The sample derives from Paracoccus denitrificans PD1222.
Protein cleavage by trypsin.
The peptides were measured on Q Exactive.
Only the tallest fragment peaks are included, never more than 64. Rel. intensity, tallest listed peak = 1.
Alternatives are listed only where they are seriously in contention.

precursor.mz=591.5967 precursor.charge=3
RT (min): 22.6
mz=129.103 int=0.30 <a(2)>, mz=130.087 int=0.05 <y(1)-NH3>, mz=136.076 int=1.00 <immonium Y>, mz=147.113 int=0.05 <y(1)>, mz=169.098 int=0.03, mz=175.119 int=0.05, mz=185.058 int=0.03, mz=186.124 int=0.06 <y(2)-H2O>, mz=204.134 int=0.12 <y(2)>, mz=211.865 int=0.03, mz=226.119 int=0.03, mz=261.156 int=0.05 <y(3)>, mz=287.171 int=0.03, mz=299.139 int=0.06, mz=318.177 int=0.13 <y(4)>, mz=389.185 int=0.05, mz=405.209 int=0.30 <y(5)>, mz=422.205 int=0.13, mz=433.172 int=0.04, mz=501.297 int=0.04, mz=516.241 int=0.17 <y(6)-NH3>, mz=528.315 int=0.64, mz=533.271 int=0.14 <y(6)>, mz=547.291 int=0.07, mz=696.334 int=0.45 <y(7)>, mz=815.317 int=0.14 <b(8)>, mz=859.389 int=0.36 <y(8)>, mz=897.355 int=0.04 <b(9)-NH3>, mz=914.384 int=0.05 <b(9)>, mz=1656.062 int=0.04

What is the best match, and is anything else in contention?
{"VGEDDQGNVYYQSGGGK": "99%"}

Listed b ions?
b8 and b9.

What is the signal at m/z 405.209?
The ion y(5) accounts for m/z 405.209: the last 5 residues (SGGGK), charge 1+.

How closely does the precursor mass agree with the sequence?
Error +1.9 ppm vs. calculated m/z 591.5956.

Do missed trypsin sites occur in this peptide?
The peptide contains none.